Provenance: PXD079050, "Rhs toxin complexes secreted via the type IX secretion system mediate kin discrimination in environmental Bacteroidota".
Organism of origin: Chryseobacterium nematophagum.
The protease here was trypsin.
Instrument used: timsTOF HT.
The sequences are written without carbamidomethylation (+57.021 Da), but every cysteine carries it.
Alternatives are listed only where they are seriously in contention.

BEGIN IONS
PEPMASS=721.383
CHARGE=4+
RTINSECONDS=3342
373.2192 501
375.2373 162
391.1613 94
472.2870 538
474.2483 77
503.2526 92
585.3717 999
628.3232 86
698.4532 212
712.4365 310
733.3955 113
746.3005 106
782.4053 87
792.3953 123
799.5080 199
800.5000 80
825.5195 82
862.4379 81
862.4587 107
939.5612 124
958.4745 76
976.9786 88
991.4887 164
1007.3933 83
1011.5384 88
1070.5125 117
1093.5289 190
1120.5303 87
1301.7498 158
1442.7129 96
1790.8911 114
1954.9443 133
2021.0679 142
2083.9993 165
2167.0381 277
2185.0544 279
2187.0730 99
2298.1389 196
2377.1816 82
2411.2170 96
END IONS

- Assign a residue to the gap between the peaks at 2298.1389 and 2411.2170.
  A residue mass of 113.0841, that of leucine or isoleucine (L/I), matches the observed gap of 113.0781.

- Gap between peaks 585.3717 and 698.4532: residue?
  They sit 113.0815 apart, and that matches leucine or isoleucine (L/I) (residue mass 113.0841).

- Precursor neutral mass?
  (m/z − 1.00728) × 4 = 2881.503 Da.

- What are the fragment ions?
  585.3717 = y5; 472.2870 = b4; 373.2192 = y3; 2185.0544 = b18; 2167.0381 = b18-H2O; 698.4532 = y6; 799.5080 = y7; 2298.1389 = b19; 2083.9993 = b17; 991.4887 = b8; 375.2373 = b3; 1301.7498 = y11; 2021.0679 = y17; 1954.9443 = b16; 733.3955 = b6; 746.3005 = internal-PNFEEE; 2411.2170 = b20; 503.2526 = internal-PLYE; 1120.5303 = b9; 862.4379 = b7

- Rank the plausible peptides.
  1. KVFPNFEEEFEGKPLYETLLVPTR (0.99)
Likely interfering peptide: ENFLNIPNILQK (2+), giving 391.1613 = b3; 712.4365 = y6; 825.5195 = y7; 939.5612 = y8